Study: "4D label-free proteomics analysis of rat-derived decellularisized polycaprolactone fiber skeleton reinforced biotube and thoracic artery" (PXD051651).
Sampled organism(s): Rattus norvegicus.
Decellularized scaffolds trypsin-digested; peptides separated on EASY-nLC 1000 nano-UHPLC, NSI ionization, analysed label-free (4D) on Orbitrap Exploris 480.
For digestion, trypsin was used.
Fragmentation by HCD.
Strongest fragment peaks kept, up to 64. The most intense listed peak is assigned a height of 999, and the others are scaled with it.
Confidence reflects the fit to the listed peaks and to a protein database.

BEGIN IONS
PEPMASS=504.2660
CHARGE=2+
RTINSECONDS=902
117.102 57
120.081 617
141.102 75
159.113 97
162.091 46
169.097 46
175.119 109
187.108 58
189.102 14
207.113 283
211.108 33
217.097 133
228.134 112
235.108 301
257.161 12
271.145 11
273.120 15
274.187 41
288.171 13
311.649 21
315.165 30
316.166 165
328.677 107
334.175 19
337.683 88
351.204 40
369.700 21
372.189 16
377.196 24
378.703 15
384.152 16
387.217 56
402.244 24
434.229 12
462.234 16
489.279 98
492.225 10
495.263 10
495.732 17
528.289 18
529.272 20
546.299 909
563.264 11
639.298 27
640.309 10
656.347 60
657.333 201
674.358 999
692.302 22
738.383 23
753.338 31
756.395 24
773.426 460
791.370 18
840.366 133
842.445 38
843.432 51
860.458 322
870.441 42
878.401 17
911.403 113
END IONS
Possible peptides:
1. FSVQGSQVR	0.99
Chemical formula: C43H70N14O14; Calculated monoisotopic mass: 1006.5196 Da; Precursor error: -2.1 ppm; Intensity explained: 87%; Backbone bonds with an ion: 8 of 8
Interpreted peaks: y1+ = 175.12, y2+ = 274.19, y3+ = 402.24, y4+ = 489.28, y5+ = 546.30, y6+ = 674.36, y6++ = 337.68, y7+ = 773.43, y7++ = 387.22, y8+ = 860.46, b2+ = 235.11, b3+ = 334.18, b4+ = 462.23, y2-NH3+ = 257.16, y5-H2O+ = 528.29, y5-NH3+ = 529.27, y6-H2O+ = 656.35, y6-NH3+ = 657.33, y6-H2O++ = 328.68, y7-NH3+ = 756.40, y7-NH3++ = 378.70, y8-H2O+ = 842.45, y8-NH3+ = 843.43, b2-H2O+ = 217.10, b3-H2O+ = 316.17, a2+ = 207.11, precursor-H2O++ = 495.26, int(SV-CO) = 159.11, int(SV-H2O) = 169.10, int(SV) = 187.11, int(VQ) = 228.13, int(QGS) = 273.12, int(SVQ) = 315.17, int(SVQG) = 372.19, imm F = 120.08
Probable co-eluting peptide: MSVEEVC(cam)R/2 at m/z 505.23, with y4+ = 563.26, y5+ = 692.30, y6+ = 791.37, y7+ = 878.40